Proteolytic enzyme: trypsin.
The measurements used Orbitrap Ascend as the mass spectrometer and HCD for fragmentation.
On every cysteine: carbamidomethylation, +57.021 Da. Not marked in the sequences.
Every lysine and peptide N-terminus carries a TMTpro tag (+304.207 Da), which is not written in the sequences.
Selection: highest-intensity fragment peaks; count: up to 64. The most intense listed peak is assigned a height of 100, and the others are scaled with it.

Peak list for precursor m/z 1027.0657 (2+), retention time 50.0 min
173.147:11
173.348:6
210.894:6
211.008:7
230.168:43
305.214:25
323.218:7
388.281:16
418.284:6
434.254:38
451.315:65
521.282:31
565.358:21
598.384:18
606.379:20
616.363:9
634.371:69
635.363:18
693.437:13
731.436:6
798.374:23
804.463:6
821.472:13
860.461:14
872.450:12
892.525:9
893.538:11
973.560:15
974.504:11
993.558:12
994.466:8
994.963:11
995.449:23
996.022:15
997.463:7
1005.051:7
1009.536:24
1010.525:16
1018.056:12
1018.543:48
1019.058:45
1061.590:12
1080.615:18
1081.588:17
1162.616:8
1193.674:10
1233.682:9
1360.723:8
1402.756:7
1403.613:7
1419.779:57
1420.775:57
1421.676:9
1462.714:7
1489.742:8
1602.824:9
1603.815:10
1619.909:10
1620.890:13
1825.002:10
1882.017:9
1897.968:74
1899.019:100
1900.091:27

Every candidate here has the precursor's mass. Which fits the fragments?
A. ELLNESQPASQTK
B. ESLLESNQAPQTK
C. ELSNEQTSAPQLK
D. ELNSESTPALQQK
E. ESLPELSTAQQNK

E fits best. Looking at matched b and y ions, we get 4 for A, 7 for B, 7 for C, 4 for D and 17 for E.

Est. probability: 0.99
Fragment matches:
whole tag 305.21
b1 434.25
y1 451.32
b2 521.28
y2 565.36
a3 606.38
b3-H2O 616.36
b3 634.37
b4 731.44
y4-NH3 804.46
y4 821.47
b5 860.46
y5 892.53
b6 973.56
y6 993.56
prec-H2O 2+ 1018.06
prec-NH3 2+ 1018.54
y7 1080.62
y8 1193.67
b10 1360.72
y10-NH3 1402.76
y10 1419.78
y10 13C 1420.78
b12 1602.82
b12 13C 1603.82
y12 1619.91